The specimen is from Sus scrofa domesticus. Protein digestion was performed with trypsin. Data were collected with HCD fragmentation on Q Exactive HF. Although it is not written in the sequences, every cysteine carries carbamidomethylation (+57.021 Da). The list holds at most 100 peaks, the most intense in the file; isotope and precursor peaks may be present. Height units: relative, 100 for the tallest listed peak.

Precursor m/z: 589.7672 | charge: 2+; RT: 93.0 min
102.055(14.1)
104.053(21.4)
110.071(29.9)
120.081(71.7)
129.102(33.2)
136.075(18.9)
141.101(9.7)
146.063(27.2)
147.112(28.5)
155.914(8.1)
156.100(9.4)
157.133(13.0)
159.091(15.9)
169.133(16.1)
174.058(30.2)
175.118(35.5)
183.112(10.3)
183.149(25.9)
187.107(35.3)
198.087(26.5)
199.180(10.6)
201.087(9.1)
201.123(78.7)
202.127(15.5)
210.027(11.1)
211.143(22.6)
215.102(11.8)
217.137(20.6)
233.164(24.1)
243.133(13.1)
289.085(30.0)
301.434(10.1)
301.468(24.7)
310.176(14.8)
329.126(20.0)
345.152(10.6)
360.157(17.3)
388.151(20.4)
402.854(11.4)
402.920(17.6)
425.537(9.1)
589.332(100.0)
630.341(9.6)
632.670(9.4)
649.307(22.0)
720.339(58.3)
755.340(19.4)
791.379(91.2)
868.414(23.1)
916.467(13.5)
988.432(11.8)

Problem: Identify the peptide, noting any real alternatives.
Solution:
#1 (ac)-MDVAANCSLR [99%]

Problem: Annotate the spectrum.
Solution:
- 104.053: imm. M
- 146.063: a1
- 174.058: b1
- 175.118: y1
- 289.085: b2
- 360.157: a3
- 388.151: b3
- 649.307: y5
- 720.339: y6
- 791.379: y7